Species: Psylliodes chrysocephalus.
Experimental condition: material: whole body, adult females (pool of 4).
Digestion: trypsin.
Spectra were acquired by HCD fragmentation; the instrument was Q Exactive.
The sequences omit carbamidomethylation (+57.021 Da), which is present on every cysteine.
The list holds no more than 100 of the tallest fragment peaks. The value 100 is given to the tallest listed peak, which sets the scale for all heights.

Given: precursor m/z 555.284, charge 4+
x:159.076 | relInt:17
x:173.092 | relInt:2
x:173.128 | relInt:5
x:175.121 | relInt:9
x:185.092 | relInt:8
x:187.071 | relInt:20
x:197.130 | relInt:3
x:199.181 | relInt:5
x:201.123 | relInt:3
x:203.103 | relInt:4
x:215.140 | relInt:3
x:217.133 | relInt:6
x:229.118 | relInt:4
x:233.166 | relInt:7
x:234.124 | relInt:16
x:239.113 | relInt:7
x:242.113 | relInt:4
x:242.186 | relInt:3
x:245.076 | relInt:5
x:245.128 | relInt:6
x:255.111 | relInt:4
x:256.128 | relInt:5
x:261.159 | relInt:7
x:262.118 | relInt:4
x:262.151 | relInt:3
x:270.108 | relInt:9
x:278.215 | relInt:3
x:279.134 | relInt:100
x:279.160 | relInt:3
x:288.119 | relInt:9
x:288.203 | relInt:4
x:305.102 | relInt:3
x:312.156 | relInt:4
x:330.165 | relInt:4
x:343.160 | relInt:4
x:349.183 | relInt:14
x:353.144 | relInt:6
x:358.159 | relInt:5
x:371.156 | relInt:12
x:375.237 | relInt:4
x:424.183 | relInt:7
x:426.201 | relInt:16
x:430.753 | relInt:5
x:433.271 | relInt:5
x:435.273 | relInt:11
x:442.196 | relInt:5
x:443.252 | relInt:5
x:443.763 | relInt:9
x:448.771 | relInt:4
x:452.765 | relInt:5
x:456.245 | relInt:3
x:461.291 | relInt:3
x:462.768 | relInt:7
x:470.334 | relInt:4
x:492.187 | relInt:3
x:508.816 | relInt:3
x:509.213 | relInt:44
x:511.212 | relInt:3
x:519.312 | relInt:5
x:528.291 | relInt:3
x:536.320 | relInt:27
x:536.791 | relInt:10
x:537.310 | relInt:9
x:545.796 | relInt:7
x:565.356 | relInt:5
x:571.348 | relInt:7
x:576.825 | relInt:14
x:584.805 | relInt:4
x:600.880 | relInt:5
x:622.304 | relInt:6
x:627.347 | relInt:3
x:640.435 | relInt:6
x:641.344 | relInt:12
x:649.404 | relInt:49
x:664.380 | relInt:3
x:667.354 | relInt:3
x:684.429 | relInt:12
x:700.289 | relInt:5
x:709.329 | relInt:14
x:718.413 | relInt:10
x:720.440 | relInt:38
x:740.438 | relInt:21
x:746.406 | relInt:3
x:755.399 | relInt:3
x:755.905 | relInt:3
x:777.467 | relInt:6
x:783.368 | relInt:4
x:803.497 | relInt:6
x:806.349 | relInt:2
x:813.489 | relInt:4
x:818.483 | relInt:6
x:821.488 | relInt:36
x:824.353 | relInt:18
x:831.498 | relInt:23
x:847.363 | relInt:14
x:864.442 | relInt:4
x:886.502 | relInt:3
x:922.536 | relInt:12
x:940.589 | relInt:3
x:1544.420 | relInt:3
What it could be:
- THKPSIIFIDEIDSLCSSR: firm, 99%
Formula: C96H156N26O32S | Calculated monoisotopic mass: 2217.1100 Da | Matched intensity: 20% | Cleavages seen: 14 of 18 | Source protein: vesicle-fusing ATPase (PSYICH_LOCUS7546, A0A9P0CSH2) | Location: 217-235 | Measured neutral mass: 2217.107 Da | Stretches of unproven order: T1-H2, K3-I6
Annotation: 175.121 y1 | 239.113 b2 | 245.128 y2-NH3 | 255.111 y4^2 | 262.151 y2 | 349.183 y3 | 462.768 b8^2 | 492.187 y4-NH3 | 509.213 y4 | 519.312 b9^2 | 576.825 b10^2 | 622.304 y5 | 641.344 b11^2 | 664.380 b6 | 709.329 y6 | 755.399 b13^2 | 755.905 b13^2 13C | 777.467 b7 | 806.349 y7-H2O | 824.353 y7